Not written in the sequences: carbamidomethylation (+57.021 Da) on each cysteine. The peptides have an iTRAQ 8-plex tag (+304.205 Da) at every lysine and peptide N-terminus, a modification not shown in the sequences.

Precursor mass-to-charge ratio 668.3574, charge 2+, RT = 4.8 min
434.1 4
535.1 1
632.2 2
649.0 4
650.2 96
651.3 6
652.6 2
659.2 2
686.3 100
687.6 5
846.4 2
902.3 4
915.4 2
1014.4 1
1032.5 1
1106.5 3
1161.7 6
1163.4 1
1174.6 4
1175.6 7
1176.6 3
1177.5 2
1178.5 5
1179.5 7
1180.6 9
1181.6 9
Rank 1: ETDPVSVER
Reliability: 0.99
Competing matches: nothing close
Error: +1.3 ppm | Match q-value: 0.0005 | Protein match: Heat shock protein 78, mitochondrial (HSP78, P33416) | Organism: Saccharomyces cerevisiae | Residues the ladder does not order: P4-V5, S6-V7
Fragment assignments: b1 = 434.1 | b2 = 535.1 | b3-H2O = 632.2 | b3 = 650.2 | b3 isotope = 651.3 | precursor-H2O++ = 659.2 | y6 = 686.3 | b5 = 846.4 | y8 = 902.3 | b6-H2O = 915.4 | b7-H2O = 1014.4 | b7 = 1032.5 | b8 = 1161.7

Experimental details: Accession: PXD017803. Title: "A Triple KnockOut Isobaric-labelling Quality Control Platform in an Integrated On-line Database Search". The specimen is from Saccharomyces cerevisiae. Protein digestion was performed with trypsin. Fragmented using CID. The fragment scans are low resolution (about ±0.5 m/z).